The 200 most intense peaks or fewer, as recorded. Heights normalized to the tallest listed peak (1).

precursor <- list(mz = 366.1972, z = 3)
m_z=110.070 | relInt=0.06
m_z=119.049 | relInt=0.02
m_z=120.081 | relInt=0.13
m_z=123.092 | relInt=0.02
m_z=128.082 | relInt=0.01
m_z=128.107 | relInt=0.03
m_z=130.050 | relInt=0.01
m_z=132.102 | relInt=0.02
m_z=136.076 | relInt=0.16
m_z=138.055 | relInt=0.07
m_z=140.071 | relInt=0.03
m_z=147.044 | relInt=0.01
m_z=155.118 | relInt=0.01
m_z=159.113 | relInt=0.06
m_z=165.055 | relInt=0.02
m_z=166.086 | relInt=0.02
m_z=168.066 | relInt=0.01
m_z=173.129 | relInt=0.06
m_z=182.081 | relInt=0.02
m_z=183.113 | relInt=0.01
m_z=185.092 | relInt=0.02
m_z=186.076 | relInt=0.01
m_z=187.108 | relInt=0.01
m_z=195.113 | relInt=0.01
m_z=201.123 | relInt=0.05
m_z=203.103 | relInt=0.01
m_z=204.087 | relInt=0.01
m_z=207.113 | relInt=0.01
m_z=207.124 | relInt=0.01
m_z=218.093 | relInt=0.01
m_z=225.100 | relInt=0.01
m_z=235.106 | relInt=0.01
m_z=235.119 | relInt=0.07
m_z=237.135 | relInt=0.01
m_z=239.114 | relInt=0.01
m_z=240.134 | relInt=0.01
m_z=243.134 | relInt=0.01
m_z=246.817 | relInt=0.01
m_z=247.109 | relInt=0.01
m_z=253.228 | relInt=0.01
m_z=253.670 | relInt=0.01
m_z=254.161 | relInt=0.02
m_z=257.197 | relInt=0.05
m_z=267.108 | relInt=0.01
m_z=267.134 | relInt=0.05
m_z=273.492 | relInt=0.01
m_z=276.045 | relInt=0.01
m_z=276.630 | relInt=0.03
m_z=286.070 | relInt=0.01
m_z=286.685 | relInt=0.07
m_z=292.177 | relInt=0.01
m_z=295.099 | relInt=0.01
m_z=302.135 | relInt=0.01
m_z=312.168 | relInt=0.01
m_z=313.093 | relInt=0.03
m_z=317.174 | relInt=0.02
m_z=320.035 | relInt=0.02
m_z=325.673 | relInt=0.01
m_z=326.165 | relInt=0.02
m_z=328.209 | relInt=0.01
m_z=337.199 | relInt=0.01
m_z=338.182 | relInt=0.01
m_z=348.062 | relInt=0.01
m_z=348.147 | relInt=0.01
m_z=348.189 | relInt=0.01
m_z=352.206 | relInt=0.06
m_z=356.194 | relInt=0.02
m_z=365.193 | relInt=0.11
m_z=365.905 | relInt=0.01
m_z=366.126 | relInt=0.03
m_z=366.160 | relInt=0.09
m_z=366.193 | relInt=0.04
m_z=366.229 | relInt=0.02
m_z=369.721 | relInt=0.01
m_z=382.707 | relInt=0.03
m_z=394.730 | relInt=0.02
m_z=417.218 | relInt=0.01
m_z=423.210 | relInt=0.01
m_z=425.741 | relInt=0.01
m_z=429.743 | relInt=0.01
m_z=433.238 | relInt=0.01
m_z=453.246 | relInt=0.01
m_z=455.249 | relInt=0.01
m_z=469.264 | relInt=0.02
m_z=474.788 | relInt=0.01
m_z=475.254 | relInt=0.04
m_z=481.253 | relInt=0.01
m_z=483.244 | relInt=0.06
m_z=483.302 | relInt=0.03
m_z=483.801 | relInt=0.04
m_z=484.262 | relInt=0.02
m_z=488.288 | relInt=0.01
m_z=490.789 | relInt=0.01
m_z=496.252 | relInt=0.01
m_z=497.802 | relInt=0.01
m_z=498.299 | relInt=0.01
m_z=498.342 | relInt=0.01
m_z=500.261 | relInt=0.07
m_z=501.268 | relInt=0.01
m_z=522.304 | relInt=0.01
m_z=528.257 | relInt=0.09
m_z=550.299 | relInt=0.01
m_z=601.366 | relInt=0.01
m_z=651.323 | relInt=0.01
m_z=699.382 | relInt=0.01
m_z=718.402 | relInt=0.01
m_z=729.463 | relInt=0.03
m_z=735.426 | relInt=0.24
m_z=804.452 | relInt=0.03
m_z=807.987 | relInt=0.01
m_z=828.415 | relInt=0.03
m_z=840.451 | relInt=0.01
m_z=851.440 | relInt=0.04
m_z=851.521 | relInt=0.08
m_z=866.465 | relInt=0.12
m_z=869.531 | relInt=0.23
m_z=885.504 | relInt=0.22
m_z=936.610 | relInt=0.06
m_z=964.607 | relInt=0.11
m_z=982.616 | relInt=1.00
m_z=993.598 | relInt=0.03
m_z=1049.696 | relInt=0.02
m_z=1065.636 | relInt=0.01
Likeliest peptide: HEERVISNL
ID confidence: strong, 90%
Modified residues: none
Molecular formula: C46H77N15O16
Monoisotopic mass: 1095.5673 Da
Cleavages seen: 6 of 8
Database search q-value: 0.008
Taxon: Homo sapiens
Stretches of unproven order: H1-E2, E3-R4
Matched peaks: 132.10 y1, 267.11 b2, 276.63 b4^2+, 651.32 b5, 326.17 b5^2+, 382.71 b6^2+, 851.44 b7, 483.24 b8^2+, 417.22 b7-H2O^2+, 239.11 a2, 110.07 imm H

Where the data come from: The sample under study is from Homo sapiens. The sample: material: primary tumor tissue (colon); clinical group: colorectal adenocarcinoma; extract: HLA class I peptides (W6/32 immunoprecipitation). Digestion enzyme: none used. MS instrument: Orbitrap Ascend.